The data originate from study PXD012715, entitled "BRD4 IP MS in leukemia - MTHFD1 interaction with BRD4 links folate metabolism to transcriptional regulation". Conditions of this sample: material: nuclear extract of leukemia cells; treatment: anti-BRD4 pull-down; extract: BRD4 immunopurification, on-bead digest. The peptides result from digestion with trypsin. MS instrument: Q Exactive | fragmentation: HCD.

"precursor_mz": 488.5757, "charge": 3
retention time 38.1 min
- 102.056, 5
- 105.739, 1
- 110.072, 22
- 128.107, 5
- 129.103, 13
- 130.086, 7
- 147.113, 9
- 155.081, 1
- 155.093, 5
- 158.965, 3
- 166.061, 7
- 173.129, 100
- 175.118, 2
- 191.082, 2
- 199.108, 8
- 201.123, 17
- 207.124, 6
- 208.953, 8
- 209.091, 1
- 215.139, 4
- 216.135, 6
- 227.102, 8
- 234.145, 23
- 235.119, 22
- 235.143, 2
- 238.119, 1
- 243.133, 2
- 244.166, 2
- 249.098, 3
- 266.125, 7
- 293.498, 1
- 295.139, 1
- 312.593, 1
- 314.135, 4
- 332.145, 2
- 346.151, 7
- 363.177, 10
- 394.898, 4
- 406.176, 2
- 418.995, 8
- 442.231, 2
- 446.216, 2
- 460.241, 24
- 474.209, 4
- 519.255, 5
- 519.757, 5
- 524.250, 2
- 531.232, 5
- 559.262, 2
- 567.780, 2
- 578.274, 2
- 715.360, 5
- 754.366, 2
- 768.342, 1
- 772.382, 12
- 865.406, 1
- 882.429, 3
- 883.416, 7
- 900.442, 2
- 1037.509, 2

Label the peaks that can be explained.
y1 (147.113); y2 (234.145); y4 (460.241); y7 (715.360); y8 (772.382); y9 (900.442); y10 (1037.509); y10++ (519.255); y11++ (567.780); b2 (201.123); y1-H2O (129.103); y1-NH3 (130.086); y2-H2O (216.135); y4-H2O (442.231); y8-H2O (754.366); y9-H2O (882.429); y9-NH3 (883.416); y11-NH3++ (559.262); a2 (173.129); internal GP (155.081); internal TP (199.108); internal PH-CO (207.124); internal EP-H2O (209.091); internal LE-CO (215.139); internal EP (227.102); internal PH (235.119); internal LE (243.133); internal HQ (266.125); internal PES (314.135); internal PHQ (363.177); imm. E (102.056); imm. H (110.072); y10++ isotope (519.757)

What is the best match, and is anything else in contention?
1. SLEPHQGPGTPESK: secure

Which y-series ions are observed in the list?
y1, y2, y4, y7, y8, y9, y10 and y11.

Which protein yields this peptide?
Nuclear mitotic apparatus protein 1 (NUMA1, Q14980), residues 1991 to 2004.

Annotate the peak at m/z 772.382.
For m/z 772.382, the assignment is y8: the last 8 residues (GPGTPESK), charge 1+.

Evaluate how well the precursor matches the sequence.
Theory gives m/z 488.5757; the error is then 0.0 ppm.